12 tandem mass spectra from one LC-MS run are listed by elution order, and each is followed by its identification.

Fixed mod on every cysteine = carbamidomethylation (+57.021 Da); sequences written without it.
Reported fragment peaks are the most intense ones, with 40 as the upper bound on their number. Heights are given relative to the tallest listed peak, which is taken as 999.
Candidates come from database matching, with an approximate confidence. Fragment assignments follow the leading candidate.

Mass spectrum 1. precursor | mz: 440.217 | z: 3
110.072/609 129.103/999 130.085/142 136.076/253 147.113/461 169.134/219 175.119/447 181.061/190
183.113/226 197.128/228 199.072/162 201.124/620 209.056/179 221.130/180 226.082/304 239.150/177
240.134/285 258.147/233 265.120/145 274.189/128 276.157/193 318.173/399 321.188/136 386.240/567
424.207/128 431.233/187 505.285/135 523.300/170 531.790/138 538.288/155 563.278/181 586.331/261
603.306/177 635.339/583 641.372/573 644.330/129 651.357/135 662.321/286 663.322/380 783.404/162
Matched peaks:
175.12  y1+
603.31  y5+
424.21  y7++
783.40  y7-CH4SO+
201.12  a2+
Candidates:
  VEKDPM(ox)LEGER, 0.90
Theoretical neutral mass: 1317.6235 Da | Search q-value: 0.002 | Measured neutral mass: 1317.629 Da | Order taken from the database: V1-D4, P5-M6, L7-E10

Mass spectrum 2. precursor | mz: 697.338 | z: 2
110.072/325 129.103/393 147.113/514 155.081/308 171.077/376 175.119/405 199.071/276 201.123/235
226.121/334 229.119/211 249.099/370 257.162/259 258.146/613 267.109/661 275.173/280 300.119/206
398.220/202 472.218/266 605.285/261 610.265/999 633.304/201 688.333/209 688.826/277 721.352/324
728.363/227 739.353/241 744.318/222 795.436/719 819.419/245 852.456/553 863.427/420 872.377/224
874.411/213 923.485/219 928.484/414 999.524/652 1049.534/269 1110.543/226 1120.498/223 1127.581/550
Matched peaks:
175.12  y1+
728.36  y6+
928.48  y8+
999.52  y9+
1127.58  y10+
267.11  b2+
249.10  b2-H2O+
688.33  parent-H2O++
688.83  parent-NH3++
110.07  imm(H)
Candidates:
  EHQASLDINNPR, 0.90
Theoretical neutral mass: 1392.6746 Da | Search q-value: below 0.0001 | Measured neutral mass: 1392.661 Da | Order taken from the database: E1-H2, S5-L6, D7-P11

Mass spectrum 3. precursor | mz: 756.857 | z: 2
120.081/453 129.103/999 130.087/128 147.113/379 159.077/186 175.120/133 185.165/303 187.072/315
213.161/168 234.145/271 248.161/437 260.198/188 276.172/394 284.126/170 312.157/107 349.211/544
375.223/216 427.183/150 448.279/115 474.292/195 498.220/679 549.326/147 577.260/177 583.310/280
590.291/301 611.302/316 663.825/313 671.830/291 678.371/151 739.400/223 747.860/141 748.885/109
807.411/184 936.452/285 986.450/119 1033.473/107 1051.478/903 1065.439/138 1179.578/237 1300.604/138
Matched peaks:
147.11  y1+
248.16  y2+
349.21  y3+
448.28  y4+
549.33  y5+
678.37  y6+
807.41  y7+
936.45  y8+
1051.48  y9+
1179.58  y10+
590.29  y10++
663.83  y11++
187.07  b2+
577.26  b5+
1065.44  b9+
129.10  y1-H2O+
130.09  y1-NH3+
1033.47  y9-H2O+
159.08  a2+
747.86  parent-H2O++
276.17  internal FK
120.08  imm(F)
Candidates:
  GEFKDEEETVTTK, 0.99
Theoretical neutral mass: 1511.6991 Da | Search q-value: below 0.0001 | Measured neutral mass: 1511.699 Da | Order taken from the database: G1-E2

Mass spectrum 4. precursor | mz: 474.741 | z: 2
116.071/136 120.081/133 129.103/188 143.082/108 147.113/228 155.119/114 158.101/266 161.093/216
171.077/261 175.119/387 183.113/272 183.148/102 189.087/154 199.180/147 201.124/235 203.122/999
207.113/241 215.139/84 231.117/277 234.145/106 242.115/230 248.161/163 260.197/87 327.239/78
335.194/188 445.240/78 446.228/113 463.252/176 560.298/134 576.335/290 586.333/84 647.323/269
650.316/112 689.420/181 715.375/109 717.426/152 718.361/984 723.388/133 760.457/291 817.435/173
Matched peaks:
175.12  y1+
560.30  y4+
647.32  y5+
718.36  y6+
817.44  y7+
231.12  b2+
203.12  a2+
Candidates:
  MVASWAQR, 0.99
Theoretical neutral mass: 947.4647 Da | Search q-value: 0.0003 | Measured neutral mass: 947.467 Da | Order taken from the database: W5-Q7

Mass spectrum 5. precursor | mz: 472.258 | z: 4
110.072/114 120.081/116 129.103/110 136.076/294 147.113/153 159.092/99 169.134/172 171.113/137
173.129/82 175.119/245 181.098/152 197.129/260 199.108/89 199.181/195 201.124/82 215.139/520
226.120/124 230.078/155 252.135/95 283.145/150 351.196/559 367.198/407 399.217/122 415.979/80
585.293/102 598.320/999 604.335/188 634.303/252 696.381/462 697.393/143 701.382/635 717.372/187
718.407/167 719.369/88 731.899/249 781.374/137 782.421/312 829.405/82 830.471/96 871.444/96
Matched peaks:
175.12  y1+
871.44  y7+
598.32  y10++
399.22  y10+++
696.38  y12++
731.90  y13++
782.42  y14++
415.98  y15++++
226.12  b3+
367.20  internal APPT
110.07  imm(H)
120.08  imm(F)
Candidates:
  GAPPTAPVPARPVSFHER, 0.90
Theoretical neutral mass: 1884.9959 Da | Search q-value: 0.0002 | Measured neutral mass: 1885.003 Da | Order taken from the database: G1-P3, P7-V8, P9-R11, P12-E17

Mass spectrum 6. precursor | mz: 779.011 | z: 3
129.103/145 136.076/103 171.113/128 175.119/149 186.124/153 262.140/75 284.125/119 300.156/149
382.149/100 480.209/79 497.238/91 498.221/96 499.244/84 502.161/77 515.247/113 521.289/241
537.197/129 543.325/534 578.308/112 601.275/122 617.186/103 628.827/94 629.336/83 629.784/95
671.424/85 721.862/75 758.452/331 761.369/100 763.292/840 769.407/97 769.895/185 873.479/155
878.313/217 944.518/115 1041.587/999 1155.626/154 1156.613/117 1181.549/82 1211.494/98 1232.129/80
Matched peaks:
262.14  y2+
537.20  y4+
763.29  y6+
382.15  y6++
878.31  y7+
1211.49  y10+
186.12  b2+
1181.55  b12+
129.10  y1-H2O+
284.13  internal PEG
502.16  internal DPEC
617.19  internal PECDD
136.08  imm(Y)
Candidates:
  GKPEGAIQNNDGLYDPECDDK, 0.90
Theoretical neutral mass: 2334.0070 Da | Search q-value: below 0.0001 | Measured neutral mass: 2334.011 Da | Order taken from the database: G1-K2, P3-D11, L13-Y14, P16-E17, C18-D19, D20-K21

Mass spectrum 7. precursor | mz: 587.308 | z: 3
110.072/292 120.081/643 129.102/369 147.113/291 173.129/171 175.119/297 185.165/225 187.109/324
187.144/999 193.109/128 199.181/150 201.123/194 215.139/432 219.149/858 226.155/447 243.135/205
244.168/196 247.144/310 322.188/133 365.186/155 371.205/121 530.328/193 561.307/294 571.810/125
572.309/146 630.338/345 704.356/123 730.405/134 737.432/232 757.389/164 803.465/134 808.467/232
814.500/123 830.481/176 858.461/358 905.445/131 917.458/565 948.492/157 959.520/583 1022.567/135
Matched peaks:
147.11  y1+
365.19  y3+
561.31  y5+
917.46  y8+
571.81  y10++
757.39  y13++
247.14  b2+
129.10  y1-H2O+
219.15  a2+
120.08  imm(F)
572.31  y10++ isotope
Candidates:
  FVIEEPKPCVPVSMK, 0.90
Theoretical neutral mass: 1758.9049 Da | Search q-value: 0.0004 | Measured neutral mass: 1758.902 Da | Order taken from the database: F1-V2, I3-E5, P6-K7, P8-V10, P11-V12, S13-M14

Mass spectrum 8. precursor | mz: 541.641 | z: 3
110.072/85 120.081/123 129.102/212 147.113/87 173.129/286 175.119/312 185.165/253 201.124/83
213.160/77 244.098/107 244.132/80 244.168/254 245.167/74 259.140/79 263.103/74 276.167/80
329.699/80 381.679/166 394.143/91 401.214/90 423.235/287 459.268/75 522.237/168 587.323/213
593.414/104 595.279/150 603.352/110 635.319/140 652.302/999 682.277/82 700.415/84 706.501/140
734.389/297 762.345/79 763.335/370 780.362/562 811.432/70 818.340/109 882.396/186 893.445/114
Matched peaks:
175.12  y1+
401.21  y3+
818.34  y6+
593.41  b5+
706.50  b6+
Candidates:
  RPLLLLVCQEPER, 0.90
Theoretical neutral mass: 1621.8974 Da | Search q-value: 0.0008 | Measured neutral mass: 1621.901 Da | Order taken from the database: R1-L5, C8-E10, P11-E12

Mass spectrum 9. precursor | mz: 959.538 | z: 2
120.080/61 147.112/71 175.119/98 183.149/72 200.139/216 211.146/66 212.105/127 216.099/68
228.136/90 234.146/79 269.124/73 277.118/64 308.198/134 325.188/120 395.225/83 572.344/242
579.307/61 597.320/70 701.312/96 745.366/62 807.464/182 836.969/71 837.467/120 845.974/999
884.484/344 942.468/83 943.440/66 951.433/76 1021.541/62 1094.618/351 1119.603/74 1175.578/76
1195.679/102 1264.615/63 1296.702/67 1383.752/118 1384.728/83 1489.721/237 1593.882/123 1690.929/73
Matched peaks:
147.11  y1+
234.15  y2+
572.34  y5+
884.48  y8+
1094.62  y10+
1195.68  y11+
1296.70  y12+
1383.75  y13+
1593.88  y15+
1690.93  y16+
845.97  y16++
228.14  b2+
325.19  b3+
836.97  y16-H2O++
837.47  y16-NH3++
200.14  a2+
183.15  internal LP-CO
211.15  internal LP
212.11  internal PN
216.10  internal NT
308.20  internal LPP
Candidates:
  NLPPLSTTPLPNTPLQSK, 0.99
Theoretical neutral mass: 1917.0571 Da | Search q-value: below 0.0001 | Measured neutral mass: 1917.061 Da | Order taken from the database: N1-L2, P4-L5, P9-L10, P11-T13, P14-Q16

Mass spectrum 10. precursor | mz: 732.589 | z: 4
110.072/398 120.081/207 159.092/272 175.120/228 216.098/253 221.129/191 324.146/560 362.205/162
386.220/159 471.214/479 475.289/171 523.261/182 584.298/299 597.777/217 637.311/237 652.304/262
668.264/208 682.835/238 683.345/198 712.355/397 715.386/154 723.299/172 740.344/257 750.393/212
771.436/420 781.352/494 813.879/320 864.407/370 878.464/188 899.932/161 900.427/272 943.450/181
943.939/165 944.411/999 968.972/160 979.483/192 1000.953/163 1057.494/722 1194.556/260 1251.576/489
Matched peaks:
175.12  y1+
523.26  y4+
652.30  y5+
781.35  y6+
944.41  y7+
1057.49  y8+
1194.56  y9+
597.78  y9++
1251.58  y10+
682.84  y11++
740.34  y12++
813.88  y13++
864.41  y14++
899.93  y15++
943.45  y16++
1000.95  y17++
324.15  b2+
471.21  b3+
584.30  b4+
712.36  b5+
216.10  internal QS
110.07  imm(H)
120.08  imm(F)
159.09  imm(W)
900.43  y15++ isotope
Candidates:
  WHFLQSQDSATFDLGHLYEEYQGR, 0.99
Theoretical neutral mass: 2926.3311 Da | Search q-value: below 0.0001 | Measured neutral mass: 2926.327 Da | Order taken from the database: W1-H2, S6-Q7, Y21-G23

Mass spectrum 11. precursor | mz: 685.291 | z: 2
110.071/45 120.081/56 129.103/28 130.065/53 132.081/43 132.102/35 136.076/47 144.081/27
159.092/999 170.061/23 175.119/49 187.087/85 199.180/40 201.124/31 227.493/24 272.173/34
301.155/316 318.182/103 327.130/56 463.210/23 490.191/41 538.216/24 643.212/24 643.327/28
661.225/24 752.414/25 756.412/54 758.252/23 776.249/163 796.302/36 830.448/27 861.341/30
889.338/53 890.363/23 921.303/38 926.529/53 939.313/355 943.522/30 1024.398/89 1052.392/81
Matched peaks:
132.10  y1+
318.18  y2+
490.19  b5+
939.31  b9+
1052.39  b10+
921.30  b9-H2O+
1024.40  a10+
327.13  internal PGGD
136.08  imm(Y)
159.09  imm(W)
Candidates:
  YPGGDCSSDIWL, 0.90
Theoretical neutral mass: 1368.5656 Da | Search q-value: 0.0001 | Measured neutral mass: 1368.567 Da | Order taken from the database: Y1-D5, C6-D9

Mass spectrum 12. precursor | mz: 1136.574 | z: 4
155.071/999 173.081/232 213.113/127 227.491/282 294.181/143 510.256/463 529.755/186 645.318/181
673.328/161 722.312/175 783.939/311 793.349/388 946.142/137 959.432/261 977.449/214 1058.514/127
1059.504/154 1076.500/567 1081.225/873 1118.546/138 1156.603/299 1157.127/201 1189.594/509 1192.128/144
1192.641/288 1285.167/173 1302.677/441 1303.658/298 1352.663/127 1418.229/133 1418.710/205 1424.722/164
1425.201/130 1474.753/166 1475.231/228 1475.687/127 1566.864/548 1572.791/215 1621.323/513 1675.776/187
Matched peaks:
294.18  y2+
1566.86  y13+
783.94  y13++
1156.60  y20++
1192.13  y21++
1285.17  y22++
1572.79  y27++
1621.32  y28++
1081.23  y28+++
793.35  b7+
977.45  b9+
1076.50  b10+
1189.59  b11+
1302.68  b12+
959.43  b9-H2O+
1058.51  b10-H2O+
510.26  internal PPSLD
722.31  internal PFTNFD
Candidates:
  APFTNFDPSVLLPPSLDYWAYSGSLTHPPLHESVTWIIFK, 0.90
Theoretical neutral mass: 4542.2940 Da | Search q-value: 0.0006 | Measured neutral mass: 4542.267 Da | Order taken from the database: A1-D7, P8-S9, P14-Y18, Y21-H27, P28-I38, F39-K40

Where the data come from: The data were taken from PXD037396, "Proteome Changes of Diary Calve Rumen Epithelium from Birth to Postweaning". Sample organism: Bos taurus. Sample conditions: strain: Holstein; material: rumen epithelium. Protein digestion was performed with trypsin. Note that the data were acquired on Q Exactive HF with HCD fragmentation.